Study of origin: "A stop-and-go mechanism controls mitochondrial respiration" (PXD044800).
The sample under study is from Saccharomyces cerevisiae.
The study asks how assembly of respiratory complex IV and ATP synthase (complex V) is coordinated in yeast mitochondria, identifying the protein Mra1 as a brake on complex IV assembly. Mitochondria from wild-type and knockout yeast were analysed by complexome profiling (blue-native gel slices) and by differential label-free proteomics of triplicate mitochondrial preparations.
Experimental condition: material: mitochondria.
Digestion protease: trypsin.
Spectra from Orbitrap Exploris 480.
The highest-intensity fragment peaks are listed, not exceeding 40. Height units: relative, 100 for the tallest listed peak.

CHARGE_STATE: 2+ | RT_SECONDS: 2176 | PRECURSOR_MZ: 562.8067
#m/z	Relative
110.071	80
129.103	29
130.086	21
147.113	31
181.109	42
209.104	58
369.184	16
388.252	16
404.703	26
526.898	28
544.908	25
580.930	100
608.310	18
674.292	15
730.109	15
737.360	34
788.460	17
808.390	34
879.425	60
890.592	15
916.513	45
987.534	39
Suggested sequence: HAQTAVEAAVK - very high
Elemental formula: C48H81N15O16
Error: +0.2 ppm
Bond coverage: 8 of 10
Protein's organism: Saccharomyces cerevisiae
Precursor neutral mass: 1123.599 Da
Fragment assignments: y1 147.113, y4 388.252, y8 788.460, y9 916.513, y10 987.534, b2 209.104, b6 608.310, b7 737.360, b7++ 369.184, b8 808.390, b8++ 404.703, b9 879.425, y1-H2O 129.103, y1-NH3 130.086, a2 181.109, H immonium 110.071